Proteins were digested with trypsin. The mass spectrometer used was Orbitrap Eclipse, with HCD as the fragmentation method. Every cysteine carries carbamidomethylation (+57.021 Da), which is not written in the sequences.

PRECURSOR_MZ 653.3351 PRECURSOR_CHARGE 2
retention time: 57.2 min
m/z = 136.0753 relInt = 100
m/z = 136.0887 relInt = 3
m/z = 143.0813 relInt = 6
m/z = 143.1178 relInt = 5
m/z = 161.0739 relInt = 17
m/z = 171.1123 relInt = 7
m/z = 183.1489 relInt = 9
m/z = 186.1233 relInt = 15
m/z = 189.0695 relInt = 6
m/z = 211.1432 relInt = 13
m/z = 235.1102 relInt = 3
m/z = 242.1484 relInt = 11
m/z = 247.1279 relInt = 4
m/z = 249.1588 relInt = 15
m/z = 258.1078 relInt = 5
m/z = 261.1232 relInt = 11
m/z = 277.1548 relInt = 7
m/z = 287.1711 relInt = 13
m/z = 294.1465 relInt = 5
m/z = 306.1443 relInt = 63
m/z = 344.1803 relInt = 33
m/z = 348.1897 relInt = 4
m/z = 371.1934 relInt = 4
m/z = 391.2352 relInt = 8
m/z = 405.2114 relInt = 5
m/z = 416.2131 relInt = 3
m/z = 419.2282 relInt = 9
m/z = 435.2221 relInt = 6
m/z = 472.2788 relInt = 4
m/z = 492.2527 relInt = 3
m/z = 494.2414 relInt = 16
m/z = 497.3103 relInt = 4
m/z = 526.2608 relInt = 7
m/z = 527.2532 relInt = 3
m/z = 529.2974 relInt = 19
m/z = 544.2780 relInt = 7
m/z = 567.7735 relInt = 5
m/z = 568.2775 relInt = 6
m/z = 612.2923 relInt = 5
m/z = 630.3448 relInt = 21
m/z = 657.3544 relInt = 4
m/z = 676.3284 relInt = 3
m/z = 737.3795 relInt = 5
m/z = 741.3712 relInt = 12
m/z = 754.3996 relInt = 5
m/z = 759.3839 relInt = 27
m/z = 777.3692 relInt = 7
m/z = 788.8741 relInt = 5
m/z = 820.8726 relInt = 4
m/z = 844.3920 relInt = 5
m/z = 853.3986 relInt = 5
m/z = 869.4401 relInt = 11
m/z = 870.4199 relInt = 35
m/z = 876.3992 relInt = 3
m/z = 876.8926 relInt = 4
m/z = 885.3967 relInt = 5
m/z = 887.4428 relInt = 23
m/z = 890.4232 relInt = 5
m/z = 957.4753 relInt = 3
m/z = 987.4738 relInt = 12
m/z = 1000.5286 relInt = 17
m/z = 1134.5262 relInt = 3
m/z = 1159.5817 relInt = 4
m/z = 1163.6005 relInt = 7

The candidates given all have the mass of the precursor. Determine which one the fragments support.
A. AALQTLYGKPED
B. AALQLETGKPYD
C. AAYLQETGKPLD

Chosen: C (AAYLQETGKPLD). Totals of matched b and y ions: 2 for A, 3 for B and 14 for C.

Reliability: 99%
Peaks accounted for: [(136.08, "imm Y"), (143.08, "b2"), (183.15, "internal PL-CO"), (186.12, "internal GK"), (211.14, "internal PL"), (242.15, "internal LQ"), (247.13, "y2"), (249.16, "internal YL-CO"), (258.11, "internal QE"), (277.15, "internal YL"), (287.17, "internal TGK"), (306.14, "b3"), (344.18, "y3"), (348.19, "internal AYL"), (371.19, "y7-H2O++"), (391.24, "a4"), (405.21, "internal YLQ"), (416.21, "internal ETGK"), (419.23, "b4"), (435.22, "y8-H2O++"), (472.28, "y4"), (492.25, "y9-NH3++"), (529.30, "y5"), (630.34, "y6"), (676.33, "b6"), (741.37, "y7-H2O"), (759.38, "y7"), (777.37, "b7"), (869.44, "y8-H2O"), (870.42, "y8-NH3"), (887.44, "y8"), (1000.53, "y9"), (1163.60, "y10")]